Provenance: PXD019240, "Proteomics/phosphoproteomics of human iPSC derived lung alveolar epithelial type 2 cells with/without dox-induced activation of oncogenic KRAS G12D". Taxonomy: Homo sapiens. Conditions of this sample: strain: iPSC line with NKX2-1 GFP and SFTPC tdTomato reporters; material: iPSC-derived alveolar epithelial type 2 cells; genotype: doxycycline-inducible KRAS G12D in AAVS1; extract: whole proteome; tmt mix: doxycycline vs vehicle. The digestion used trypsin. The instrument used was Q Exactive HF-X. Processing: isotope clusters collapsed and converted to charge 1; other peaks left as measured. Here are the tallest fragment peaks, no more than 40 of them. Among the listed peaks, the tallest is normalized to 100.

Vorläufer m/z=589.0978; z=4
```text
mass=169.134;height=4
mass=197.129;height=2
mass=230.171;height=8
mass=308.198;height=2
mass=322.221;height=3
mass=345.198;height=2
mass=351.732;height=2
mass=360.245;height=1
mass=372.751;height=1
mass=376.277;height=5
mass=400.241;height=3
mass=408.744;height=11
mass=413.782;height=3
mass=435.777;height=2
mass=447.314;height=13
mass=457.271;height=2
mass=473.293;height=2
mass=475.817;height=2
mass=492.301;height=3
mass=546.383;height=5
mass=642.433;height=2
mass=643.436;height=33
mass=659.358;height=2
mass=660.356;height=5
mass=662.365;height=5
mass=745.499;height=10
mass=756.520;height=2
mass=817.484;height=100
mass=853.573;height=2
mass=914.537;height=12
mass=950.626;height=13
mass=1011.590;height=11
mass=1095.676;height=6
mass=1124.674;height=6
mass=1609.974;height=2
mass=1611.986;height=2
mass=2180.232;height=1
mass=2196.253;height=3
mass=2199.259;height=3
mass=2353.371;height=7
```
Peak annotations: 345.198 is b1; 2353.371 is prec; 230.171 is whole tag
Matches:
  [TMT6plex]-DTYIENEK[TMT6plex]LISGK[TMT6plex]R: low, 60%